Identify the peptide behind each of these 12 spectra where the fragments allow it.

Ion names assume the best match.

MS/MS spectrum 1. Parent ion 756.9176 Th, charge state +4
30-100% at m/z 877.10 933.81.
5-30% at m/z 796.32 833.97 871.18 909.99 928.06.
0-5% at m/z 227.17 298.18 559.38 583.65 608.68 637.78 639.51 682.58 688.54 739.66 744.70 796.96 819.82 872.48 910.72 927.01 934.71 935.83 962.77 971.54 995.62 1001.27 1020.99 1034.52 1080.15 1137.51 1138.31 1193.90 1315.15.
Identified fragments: y24³⁺ at 933.81 | y22³⁺ at 877.10 | y23³⁺ at 909.99 | y21³⁺ at 833.97 | y20³⁺ at 796.32 | y7 at 872.48 | y20²⁺ at 1193.90 | y19²⁺ at 1137.51 | b6 at 639.51 | b2 at 227.17 | b3 at 298.18
Peptide: LIAVEILNTDLEEAHK(+8)NQILAEFLNR(+10) (0.99)

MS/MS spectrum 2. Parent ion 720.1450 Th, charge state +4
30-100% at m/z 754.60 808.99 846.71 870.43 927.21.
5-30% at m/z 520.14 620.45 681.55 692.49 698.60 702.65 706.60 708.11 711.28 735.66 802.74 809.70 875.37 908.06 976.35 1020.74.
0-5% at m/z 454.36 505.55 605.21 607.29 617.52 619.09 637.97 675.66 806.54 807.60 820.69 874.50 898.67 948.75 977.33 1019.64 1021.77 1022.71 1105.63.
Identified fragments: y23³⁺ at 870.43 | y21³⁺ at 808.99 | y20³⁺ at 754.60 | y17²⁺ or b18-H2O²⁺ at 976.35 | y12²⁺ at 702.65 | y24³⁺ at 908.06 | b13²⁺ at 681.55 | b6 at 617.52 | b5 at 454.36 | b12²⁺ at 637.97
Peptide: VGIALYGSR(+10)PYSSLNQHDIVQSLTLK(+8) (0.90)

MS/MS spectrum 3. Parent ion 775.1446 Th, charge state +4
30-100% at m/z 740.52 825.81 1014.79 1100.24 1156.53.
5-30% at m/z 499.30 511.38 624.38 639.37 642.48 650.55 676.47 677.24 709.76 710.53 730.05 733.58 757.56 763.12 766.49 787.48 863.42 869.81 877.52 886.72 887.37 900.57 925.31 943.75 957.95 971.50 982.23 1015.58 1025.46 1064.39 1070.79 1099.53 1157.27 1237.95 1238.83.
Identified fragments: b12²⁺ at 740.52 | b17²⁺ at 1014.79 | b21³⁺ at 825.81 | b20²⁺ at 1156.53 | b19³⁺ at 733.58 | b18²⁺ at 1064.39 | b22³⁺ at 863.42 | b19²⁺ at 1099.53 | b21²⁺ at 1237.95 | y7 at 787.48 | y5 at 511.38 | y9 at 971.50 | b16³⁺ at 639.37 | b16²⁺ at 957.95 | y6 at 624.38 | y8 at 900.57
Peptide: TNDK(+8)SQYLEDYNQHVAIVALYLANGNK(+8) (0.99)

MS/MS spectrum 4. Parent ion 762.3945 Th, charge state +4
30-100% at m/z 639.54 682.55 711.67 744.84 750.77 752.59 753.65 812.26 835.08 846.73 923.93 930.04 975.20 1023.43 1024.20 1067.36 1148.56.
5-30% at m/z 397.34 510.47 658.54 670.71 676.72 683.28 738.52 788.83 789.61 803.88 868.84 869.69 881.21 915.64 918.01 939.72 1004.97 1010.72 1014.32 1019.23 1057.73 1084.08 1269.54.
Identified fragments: y18²⁺ at 1023.43 | y18³⁺ at 682.55 | y5 at 639.54 | b22²⁺ at 1148.56 | y6 at 752.59 | y23³⁺ at 835.08 | y19³⁺ at 711.67 | b9 at 915.64 | y18-H2O²⁺ at 1014.32 | y19-H2O²⁺ at 1057.73 | b6 at 658.54 | b20²⁺ at 1019.23 | y4 at 510.47 | b24²⁺ at 1269.54 | y3 at 397.34 | y12²⁺ at 738.52 | y8 at 1010.72
Peptide: FIQGVIEGASPASNVTSHQLEELELNQK(+8) (0.90)

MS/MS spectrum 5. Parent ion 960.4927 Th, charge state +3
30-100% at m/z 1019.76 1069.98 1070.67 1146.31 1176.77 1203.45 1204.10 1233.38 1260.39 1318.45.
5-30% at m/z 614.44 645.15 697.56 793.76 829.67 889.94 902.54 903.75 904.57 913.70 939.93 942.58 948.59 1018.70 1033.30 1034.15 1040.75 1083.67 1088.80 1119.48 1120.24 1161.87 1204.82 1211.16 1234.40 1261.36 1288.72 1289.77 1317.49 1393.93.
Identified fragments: y23²⁺ at 1233.38 | y19²⁺ at 1019.76 | y22²⁺ at 1176.77 | y20²⁺ at 1069.98 | y25²⁺ at 1318.45 | y21²⁺ at 1119.48 | y17²⁺ at 913.70 | y24²⁺ at 1289.77
Peptide: IMGILNVTPDSLSDGGK(+8)FNNVESAINR(+10) (0.90)

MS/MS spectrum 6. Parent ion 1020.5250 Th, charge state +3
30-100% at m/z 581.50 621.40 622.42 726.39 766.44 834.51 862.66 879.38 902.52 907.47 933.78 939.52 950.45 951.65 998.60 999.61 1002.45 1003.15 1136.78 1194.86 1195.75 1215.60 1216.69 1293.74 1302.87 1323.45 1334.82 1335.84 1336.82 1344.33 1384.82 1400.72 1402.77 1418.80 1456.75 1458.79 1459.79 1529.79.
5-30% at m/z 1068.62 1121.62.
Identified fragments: b12 at 1334.82 | y7 at 766.44 | y11 at 1194.86 | y11 M+1 at 1195.75 | y12 at 1293.74 | b6 at 726.39 | y9 at 950.45 | y8 at 879.38 | y16²⁺ at 862.66
Peptide: RDDIIISSGYTIGPFEVEDALTNHPAVK isolated at M+2 (0.90)

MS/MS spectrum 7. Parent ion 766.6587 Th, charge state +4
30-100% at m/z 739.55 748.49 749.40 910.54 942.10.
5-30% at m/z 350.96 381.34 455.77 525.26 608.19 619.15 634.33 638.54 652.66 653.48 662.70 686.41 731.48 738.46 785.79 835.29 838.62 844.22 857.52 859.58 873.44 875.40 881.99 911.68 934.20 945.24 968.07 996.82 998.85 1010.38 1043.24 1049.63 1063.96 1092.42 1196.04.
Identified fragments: y18²⁺ at 910.54 | y7 at 739.55 | y8 at 838.62 | y17²⁺ at 881.99 | y6 at 638.54 | b21-H2O²⁺ at 996.82 | y5 or b6 at 525.26
Peptide: LVVVGGGYIGSELGTAFANFGSEVTILEGAK(+8) (0.60)

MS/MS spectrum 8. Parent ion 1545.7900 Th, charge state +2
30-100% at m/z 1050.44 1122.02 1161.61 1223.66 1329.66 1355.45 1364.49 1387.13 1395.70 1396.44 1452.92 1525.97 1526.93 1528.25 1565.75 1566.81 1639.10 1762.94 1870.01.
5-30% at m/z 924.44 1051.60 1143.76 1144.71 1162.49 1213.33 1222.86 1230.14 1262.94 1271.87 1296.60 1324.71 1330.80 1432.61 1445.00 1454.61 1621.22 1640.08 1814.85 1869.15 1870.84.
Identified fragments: y26²⁺ at 1395.70 | y14 M+1 at 1526.93 | y14 at 1525.97 | b14 or y27²⁺ at 1452.92 | y15 at 1639.10 | y12 at 1329.66 | b15 at 1565.75 | b10 at 1050.44 | y15 M+1 at 1640.08 | y12 M+1 at 1330.80 | b12 at 1222.86 | b10 M+1 at 1051.60 | y17 at 1869.15 | y11 at 1143.76
Peptide: SVDAQIIGEHGDTELPVWSHANIAGQPLK(+8) (0.90)

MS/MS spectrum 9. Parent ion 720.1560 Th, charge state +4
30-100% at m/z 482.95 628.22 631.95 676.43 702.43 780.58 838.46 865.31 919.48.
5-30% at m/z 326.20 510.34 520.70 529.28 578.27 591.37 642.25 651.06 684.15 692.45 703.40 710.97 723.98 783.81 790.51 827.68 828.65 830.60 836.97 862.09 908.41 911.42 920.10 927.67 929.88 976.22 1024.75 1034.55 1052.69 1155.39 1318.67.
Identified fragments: y6 at 702.43 | y23³⁺ at 865.31 | y14²⁺ at 780.58 | y16²⁺ or y8-H2O at 919.48 | y11²⁺ at 631.95 | y13³⁺ at 482.95 | y7 at 838.46 | y15²⁺ at 862.09 | y22³⁺ at 827.68 | y17²⁺ at 976.22 | b6 at 642.25 | y6 M+1 at 703.40 | y21³⁺ at 783.81 | b9 at 927.67 | y13²⁺ at 723.98 | b5 at 529.28 | b12 at 1318.67 | y9 at 1052.69 | b11 at 1155.39 | y9-H2O at 1034.55 | y14³⁺ or b10²⁺ at 520.70
Peptide: GVQLMLDAVIDYLPSPLDVK(+8)PIIGHR(+10) (0.99)

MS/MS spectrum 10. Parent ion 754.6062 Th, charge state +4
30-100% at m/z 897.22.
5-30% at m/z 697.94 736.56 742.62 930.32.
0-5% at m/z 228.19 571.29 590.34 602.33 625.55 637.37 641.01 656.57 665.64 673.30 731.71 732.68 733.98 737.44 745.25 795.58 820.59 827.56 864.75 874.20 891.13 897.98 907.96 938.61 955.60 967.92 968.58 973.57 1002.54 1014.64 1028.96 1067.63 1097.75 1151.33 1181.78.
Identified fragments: y22³⁺ at 897.22 | y23³⁺ at 930.32 | y16³⁺ at 637.37 | y16²⁺ at 955.60
Peptide: INVPYQFEDGPGDHDYAYWDQAIK(+8)R(+10) (0.65)

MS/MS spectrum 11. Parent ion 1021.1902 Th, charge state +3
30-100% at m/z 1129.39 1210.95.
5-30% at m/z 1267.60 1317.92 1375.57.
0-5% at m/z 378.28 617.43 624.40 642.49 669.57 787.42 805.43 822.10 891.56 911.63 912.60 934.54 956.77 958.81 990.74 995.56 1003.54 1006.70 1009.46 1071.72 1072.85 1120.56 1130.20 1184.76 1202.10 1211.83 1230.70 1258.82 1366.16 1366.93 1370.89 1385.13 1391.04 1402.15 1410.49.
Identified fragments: y20²⁺ at 1210.95 | y19²⁺ at 1129.39 | y21²⁺ at 1267.60 | y22²⁺ at 1317.92 | y23²⁺ at 1375.57 | y9 at 1071.72 | y23-H2O²⁺ at 1366.16 | b8-H2O at 787.42 | y5 at 617.43 | b8 at 805.43 | b7-H2O at 624.40 | y10 at 1184.76 | y9 M+1 at 1072.85
Peptide: VAAADTIYPFTQAENVWLPNKN(deam)DIIEK (0.45); VAAADTIYPFTQAENVWLPN(deam)KNDIIEK (0.40)

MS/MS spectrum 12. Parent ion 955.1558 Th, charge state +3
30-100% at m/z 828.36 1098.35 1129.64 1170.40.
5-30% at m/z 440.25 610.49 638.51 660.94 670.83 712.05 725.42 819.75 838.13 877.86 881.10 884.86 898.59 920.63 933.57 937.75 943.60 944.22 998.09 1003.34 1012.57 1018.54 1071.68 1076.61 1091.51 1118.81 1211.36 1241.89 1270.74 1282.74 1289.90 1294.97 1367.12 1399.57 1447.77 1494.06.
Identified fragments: y14²⁺ at 712.05 | y19²⁺ at 1012.57 | b17²⁺ at 920.63 | y13-H2O²⁺ at 638.51 | b4 at 440.25
Peptide: NPDISIAELMEDIEGPDFPTAGLILGK(+8) (0.50)

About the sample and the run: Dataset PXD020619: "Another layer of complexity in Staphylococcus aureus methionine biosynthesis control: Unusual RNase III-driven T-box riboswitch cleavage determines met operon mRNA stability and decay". Species: Staphylococcus aureus subsp. aureus str. Newman. The digest was prepared with trypsin. Fragment masses are of low resolution, good to about 0.5 m/z.